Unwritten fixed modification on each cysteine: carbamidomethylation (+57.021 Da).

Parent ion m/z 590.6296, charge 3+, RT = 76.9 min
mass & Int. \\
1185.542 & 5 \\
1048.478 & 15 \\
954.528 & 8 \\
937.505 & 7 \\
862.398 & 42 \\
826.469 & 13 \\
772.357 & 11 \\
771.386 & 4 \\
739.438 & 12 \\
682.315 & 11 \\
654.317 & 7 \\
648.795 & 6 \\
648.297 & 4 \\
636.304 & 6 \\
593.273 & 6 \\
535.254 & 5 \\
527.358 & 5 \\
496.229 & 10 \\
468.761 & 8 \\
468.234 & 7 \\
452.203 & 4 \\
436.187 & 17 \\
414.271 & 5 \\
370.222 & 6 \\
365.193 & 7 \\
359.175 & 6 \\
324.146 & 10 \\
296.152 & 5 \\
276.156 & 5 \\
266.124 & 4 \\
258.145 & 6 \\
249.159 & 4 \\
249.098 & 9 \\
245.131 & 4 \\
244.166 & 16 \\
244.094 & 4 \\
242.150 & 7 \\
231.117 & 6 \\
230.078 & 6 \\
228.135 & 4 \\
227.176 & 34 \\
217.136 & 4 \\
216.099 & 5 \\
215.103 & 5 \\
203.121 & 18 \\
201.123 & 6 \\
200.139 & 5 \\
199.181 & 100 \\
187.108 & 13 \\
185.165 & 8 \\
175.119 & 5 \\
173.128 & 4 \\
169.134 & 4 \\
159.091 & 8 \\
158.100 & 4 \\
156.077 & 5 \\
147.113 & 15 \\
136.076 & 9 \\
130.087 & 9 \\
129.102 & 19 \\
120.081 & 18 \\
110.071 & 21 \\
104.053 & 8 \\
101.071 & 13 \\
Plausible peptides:
1. LIMVQHWPETVCEK | secure, 99%
PTMs: only the fixed ones; Chemical formula: C79H124N20O22S2; Monoisotopic mass: 1768.8640 Da; Share of listed intensity explained: 67%; Protein: Ribonuclease T2 (RNASET2, O00584); Taxon: Homo sapiens; Order not shown by the fragments: M3-Q5, P8-E9
Matched peaks: 101.07 (Q immonium), 104.05 (M immonium), 110.07 (H immonium), 129.10 (y1-H2O), 130.09 (y1-NH3), 147.11 (y1), 159.09 (W immonium), 173.13 (TV-CO internal), 199.18 (a2), 200.14 (VQ-CO internal), 201.12 (TV internal), 203.12 (MV-CO internal), 217.14 (IM-CO internal), 227.18 (b2), 228.14 (VQ internal), 231.12 (MV internal), 245.13 (IM internal), 258.15 (y2-H2O), 266.12 (QH internal), 276.16 (y2), 296.15 (HW-CO internal), 324.15 (HW internal), 359.18 (MVQ internal), 365.19 (VQH internal), 436.19 (y3), 452.20 (QHW internal), 535.25 (y4), 593.27 (y9²⁺), 636.30 (y5), 648.30 (y10-H2O²⁺), 648.80 (y10-NH3²⁺), 772.36 (y12²⁺), 862.40 (y7), 1048.48 (y8), 1185.54 (y9)

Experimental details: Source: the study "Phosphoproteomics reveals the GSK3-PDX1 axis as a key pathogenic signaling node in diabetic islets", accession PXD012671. Species listed for the study: Homo sapiens and Mus musculus. Recorded for this sample: material: pancreatic islets. Proteolysis: trypsin. Fragment spectra were generated by HCD and measured on Q Exactive.